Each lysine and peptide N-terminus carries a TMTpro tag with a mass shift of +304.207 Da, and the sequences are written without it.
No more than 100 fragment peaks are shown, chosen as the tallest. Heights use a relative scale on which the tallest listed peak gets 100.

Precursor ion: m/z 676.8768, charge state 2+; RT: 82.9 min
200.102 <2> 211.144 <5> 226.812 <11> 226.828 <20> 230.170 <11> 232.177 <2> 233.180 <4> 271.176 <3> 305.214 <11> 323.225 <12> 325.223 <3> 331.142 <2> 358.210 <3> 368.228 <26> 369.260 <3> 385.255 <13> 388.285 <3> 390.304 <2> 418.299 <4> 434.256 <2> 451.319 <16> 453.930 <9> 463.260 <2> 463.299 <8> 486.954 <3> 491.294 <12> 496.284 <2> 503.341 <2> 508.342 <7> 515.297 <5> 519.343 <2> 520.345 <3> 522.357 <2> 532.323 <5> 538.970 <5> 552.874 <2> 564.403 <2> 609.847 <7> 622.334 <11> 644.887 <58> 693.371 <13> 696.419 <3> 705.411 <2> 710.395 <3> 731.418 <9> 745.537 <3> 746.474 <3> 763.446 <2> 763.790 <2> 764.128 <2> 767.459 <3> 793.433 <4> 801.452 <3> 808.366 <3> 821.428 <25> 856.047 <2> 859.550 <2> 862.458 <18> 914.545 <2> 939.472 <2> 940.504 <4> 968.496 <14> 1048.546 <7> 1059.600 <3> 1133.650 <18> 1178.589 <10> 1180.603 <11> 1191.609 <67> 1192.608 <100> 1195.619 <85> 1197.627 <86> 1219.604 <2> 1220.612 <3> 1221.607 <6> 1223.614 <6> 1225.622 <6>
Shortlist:
1. WMAQFPLR (good, 95%)
Molecular formula: C58[13C]7H98N14[15N]2O13S; Theoretical neutral mass: 1351.7396 Da; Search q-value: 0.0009; Protein match: 3-dehydroquinate synthetase (aroB, Q6MHP3); Residues: 40-47; Taxon: Bdellovibrio bacteriovorus; Measured neutral mass: 1351.739 Da; Order not shown by the fragments: P6-R8
What each peak is:
y3-NH3: 368.228
b4: 821.428
y7: 862.458
b5: 968.496
y3: 385.255
b3: 693.371
b1: 491.294
intact tag: 305.214
b2: 622.334
y6: 731.418
a1: 463.299
y4: 532.323
y4-NH3: 515.297
a5: 940.504
a4: 793.433
y2-NH3: 271.176

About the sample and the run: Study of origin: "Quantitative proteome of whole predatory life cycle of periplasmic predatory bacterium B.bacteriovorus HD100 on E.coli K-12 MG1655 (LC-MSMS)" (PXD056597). The biological source of the sample is Bdellovibrio bacteriovorus HD100. Proteins were cut into peptides with trypsin. Measured on Orbitrap Fusion Lumos.